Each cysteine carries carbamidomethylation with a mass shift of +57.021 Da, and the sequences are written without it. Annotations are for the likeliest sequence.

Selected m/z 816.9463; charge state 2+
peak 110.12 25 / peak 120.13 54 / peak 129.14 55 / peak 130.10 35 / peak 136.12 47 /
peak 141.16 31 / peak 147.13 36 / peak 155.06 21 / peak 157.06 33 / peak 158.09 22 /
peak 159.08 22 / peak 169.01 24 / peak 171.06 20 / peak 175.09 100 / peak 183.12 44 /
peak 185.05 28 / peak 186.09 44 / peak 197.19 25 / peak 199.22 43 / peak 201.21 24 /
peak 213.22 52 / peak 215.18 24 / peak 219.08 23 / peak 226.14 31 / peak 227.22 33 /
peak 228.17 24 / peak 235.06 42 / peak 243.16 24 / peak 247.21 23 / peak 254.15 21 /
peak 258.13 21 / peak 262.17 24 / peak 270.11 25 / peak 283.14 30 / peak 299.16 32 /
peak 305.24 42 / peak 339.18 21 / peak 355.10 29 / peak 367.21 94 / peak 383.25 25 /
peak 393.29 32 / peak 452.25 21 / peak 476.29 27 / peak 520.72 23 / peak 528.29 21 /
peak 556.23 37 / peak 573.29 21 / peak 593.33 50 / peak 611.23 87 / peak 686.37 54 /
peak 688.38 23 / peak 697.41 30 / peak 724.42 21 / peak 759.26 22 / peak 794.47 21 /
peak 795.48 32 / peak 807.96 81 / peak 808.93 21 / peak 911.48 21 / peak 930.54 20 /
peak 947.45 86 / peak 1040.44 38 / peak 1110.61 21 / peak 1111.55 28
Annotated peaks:
- 175.09: y1
- 593.33: y5
- 947.45: y8
- 697.41: y12^2
- 183.12: b1
- 573.29: b5
- 686.37: b6
- 911.48: b8
- 1040.44: b9
- 520.72: b9^2
- 1111.55: b10
- 157.06: y1-18
- 393.29: b4-17
- 155.06: a1
- 556.23: b5-17 or b10^2
- 807.96: prec-18^2
- 120.13: immonium F
- 136.12: immonium Y
Suggested sequence: [+26.0157]-RGIGYLPQEASIFR (0.40); alternatively other (0.60)
Neutral mass: 1631.878 Da

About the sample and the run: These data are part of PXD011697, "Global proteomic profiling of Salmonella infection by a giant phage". Sampled organism(s): Salmonella phage SPN3US. Conditions of this sample: material: cells; medium: M9CA medium with glucose. Enzymatic digestion was performed using trypsin. Instrument for these spectra: Orbitrap Fusion Lumos. Fragments were measured at unit resolution, so match them within 0.5 m/z.